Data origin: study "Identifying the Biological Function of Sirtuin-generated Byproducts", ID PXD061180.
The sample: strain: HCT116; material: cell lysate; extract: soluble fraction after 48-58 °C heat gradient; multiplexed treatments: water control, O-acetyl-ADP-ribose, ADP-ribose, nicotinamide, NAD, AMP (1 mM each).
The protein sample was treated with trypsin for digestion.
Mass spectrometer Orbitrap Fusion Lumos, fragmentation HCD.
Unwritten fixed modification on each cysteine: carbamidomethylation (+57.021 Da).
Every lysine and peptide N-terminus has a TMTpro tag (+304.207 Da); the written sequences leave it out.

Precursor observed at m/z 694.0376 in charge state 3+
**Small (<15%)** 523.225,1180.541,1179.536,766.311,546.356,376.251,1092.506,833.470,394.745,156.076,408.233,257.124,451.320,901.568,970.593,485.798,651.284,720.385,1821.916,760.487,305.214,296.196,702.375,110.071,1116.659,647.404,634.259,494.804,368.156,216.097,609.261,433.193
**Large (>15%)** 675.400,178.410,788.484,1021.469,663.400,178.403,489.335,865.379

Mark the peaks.
y1 (156.076); y2 (257.124); y4 (523.225); y5 (651.284); y6 (766.311); y7 (865.379); y7^2 (433.193); y9 (1021.469); y10 (1092.506); y11 (1179.536); b1 (376.251); b2 (489.335); b3 (546.356); b4 (675.400); b5 (788.484); b6 (901.568); b9 (1116.659); y3-18 (368.156); y5-17 (634.259); b7-18 (970.593); a4 (647.404); a5 (760.487); int SAG (216.097); immonium H (110.071); cleaved tag (305.214); y11 13C (1180.541)

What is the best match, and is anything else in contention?
AIGELLSAGVVDQHETH (confidence 99%)

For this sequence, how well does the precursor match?
Against the calculated m/z of 694.0380, the error is -0.6 ppm.

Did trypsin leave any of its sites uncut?
It has none.

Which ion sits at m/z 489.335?
The ion b2 accounts for m/z 489.335: the first 2 residues (AI), charge 1+.